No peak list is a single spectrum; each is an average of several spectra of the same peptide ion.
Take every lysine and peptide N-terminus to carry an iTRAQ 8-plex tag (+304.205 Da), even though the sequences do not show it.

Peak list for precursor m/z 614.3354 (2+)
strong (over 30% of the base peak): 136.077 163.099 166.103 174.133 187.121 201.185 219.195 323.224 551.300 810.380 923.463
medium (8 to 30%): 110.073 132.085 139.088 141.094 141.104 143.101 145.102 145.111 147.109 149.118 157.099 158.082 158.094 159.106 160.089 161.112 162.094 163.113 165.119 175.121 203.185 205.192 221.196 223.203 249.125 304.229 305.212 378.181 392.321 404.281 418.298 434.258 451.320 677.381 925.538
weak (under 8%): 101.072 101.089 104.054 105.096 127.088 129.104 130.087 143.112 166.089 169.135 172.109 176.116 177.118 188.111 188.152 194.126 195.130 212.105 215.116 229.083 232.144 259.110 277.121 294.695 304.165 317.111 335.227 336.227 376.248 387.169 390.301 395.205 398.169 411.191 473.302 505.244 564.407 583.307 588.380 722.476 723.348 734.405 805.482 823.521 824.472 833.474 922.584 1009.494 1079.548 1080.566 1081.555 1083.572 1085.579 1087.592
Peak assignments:
y1 +R: 175.121
y2 +G: 232.144
y3 +Y: 395.205
y5 +GV: 551.300
y7 +GD: 723.348
y8 +S: 810.380
b1 +I: 418.298
b4 +SGD: 677.381
b5 +G: 734.405
b6 +V: 833.474
y1-NH3: 158.094
y2-NH3: 215.116
y3-NH3: 378.181
a1: 390.301
a6: 805.482
Imm-Y: 136.077
tag ion: 305.212
Proposed sequence: ISGDGVYGR (near certain)
Modified residues: only the fixed ones
Theoretical neutral mass: 1226.6562 Da
Share of listed intensity explained: 19%
Residues the ladder does not order: G3-D4

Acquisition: The sample comes from Escherichia coli. Fragmentation was carried out by HCD.